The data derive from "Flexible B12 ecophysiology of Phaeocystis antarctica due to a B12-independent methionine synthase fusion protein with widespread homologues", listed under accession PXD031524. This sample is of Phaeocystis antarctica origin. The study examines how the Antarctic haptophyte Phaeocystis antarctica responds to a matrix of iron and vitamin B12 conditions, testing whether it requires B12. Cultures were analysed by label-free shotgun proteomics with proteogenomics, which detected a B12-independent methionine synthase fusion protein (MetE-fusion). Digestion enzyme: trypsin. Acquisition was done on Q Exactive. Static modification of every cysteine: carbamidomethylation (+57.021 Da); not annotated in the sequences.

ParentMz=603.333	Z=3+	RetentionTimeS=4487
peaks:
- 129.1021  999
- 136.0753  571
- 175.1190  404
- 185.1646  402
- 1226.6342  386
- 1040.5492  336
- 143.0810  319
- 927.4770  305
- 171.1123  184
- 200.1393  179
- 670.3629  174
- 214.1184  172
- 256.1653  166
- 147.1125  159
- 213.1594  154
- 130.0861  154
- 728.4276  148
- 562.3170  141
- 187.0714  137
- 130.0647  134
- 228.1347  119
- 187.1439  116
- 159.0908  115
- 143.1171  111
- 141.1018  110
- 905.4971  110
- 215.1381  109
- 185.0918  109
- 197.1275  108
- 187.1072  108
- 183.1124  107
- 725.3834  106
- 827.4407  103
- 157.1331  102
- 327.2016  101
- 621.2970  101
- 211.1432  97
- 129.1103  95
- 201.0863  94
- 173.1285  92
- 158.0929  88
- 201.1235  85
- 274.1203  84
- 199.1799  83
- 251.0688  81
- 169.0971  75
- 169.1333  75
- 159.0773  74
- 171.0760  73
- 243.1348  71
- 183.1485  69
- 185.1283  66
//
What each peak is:
- 147.1125: y1 +K
- 562.3170: y5
- 725.3834: y6 +Y
- 927.4770: y8 +TT
- 1040.5492: y9 +L
- 1226.6342: y11 +GE
- 670.3629: y12(2+) +L
- 143.0810: b2 +AA
- 256.1653: b3 +L
- 129.1021: y1-18
- 130.0861: y1-17
- 327.2016: internal LVN
- 136.0753: imm(Y)
First choice: AALVNLGELTTYDTAKK
Chance of being right: 0.99
Alternative assignments: n/a
Chemical formula: C80H134N20O27
Explained intensity: 45%
Bond coverage: 9 of 16
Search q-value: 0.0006
Protein: Mitochondrial carrier protein (PANT1444_LOCUS5938, A0A7S0EB55)
Protein positions: 191-207